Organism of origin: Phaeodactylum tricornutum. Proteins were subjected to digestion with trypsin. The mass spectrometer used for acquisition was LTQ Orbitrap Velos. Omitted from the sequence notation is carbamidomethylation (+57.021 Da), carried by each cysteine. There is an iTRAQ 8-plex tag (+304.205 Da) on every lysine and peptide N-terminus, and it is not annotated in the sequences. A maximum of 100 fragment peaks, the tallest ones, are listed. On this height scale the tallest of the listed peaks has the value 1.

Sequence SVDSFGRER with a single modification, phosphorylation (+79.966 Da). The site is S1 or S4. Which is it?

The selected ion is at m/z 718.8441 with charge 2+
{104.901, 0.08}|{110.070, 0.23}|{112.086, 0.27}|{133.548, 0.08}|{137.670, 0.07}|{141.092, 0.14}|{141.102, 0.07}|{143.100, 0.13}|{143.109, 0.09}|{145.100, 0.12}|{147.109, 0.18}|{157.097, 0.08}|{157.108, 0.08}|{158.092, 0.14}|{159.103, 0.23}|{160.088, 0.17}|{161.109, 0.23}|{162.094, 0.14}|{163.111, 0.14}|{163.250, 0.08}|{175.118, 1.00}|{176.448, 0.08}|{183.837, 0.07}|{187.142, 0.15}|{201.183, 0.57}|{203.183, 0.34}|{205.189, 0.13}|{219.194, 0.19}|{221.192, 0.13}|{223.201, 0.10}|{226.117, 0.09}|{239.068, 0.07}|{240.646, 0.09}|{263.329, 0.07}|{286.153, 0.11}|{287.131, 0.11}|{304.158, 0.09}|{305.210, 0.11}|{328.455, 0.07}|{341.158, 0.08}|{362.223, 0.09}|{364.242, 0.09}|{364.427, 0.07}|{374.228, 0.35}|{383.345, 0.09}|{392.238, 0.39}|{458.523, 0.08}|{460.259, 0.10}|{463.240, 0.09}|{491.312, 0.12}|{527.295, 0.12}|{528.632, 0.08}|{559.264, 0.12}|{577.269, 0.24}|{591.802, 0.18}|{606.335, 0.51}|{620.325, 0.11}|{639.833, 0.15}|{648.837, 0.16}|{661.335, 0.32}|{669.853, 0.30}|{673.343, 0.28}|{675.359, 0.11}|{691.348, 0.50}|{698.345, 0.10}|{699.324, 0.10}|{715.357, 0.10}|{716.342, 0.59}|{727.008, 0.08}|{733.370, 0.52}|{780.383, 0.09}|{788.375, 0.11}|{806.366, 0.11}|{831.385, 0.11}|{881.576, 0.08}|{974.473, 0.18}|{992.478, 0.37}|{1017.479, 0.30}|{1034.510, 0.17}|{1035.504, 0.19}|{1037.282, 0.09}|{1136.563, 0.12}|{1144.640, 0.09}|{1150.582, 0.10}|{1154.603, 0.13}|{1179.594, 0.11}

The observation of b1 at 392.238, b2 at 491.312 and b3 at 606.335 is consistent with S4 and inconsistent with S1. Site: S4. Peptide: SVDS[+79.9663]FGRER.

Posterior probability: 99%
Fragment matches:
- y1, 175.12
- y2, 304.16
- y3, 460.26
- b1, 392.24
- b2, 491.31
- b3, 606.34
- y1-H2O, 157.11
- y1-NH3, 158.09
- y2-H2O, 286.15
- y2-NH3, 287.13
- y6-H3PO4, 733.37
- b4-H3PO4, 675.36
- a1, 364.24
- prec-H3PO4²⁺, 669.85
- Imm-R-NH3, 112.09
- cleaved tag, 305.21